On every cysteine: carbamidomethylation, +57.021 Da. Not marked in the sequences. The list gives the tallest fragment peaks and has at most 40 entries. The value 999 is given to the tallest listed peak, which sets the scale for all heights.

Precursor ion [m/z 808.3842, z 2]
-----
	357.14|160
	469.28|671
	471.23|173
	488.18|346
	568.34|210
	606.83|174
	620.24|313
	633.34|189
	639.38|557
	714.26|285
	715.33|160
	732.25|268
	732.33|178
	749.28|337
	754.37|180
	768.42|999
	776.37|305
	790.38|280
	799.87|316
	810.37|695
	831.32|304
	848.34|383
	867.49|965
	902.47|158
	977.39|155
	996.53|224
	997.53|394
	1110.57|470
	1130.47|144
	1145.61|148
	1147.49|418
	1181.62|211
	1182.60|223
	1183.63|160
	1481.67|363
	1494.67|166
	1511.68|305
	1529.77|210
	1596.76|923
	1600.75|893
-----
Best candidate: MDSTANEVEAVK[+86.0368]VH
Assignment confidence: 0.90
Competing matches: none
Modifications: hydroxyisobutyrylation on K12; Elemental formula: C67H110N18O26S; Calculated monoisotopic mass: 1614.7559 Da; Error: -1.3 ppm; Share of listed intensity explained: 52%; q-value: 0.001; Measured neutral mass: 1614.754 Da; Residues the ladder does not order: M1-T4, K12-H14
Explained peaks:
m/z 469.28: y3
m/z 568.34: y4
m/z 639.38: y5
m/z 768.42: y6
m/z 867.49: y7
m/z 996.53: y8
m/z 1110.57: y9
m/z 1181.62: y10
m/z 620.24: b6
m/z 749.28: b7
m/z 848.34: b8
m/z 977.39: b9
m/z 1147.49: b11
m/z 488.18: b5-H2O
m/z 732.25: b7-NH3
m/z 831.32: b8-NH3
m/z 1130.47: b11-NH3
m/z 799.87: parent-NH3++

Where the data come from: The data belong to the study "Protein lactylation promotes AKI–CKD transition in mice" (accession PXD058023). The sample was taken from Mus musculus. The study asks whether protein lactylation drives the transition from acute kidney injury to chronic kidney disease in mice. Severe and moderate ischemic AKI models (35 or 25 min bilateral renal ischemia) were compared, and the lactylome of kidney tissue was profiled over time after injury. Conditions of this sample: material: kidney. Digestion of the proteins employed trypsin. MS instrument: timsTOF Pro. The software merged each recognised isotope cluster into one peak at charge 1.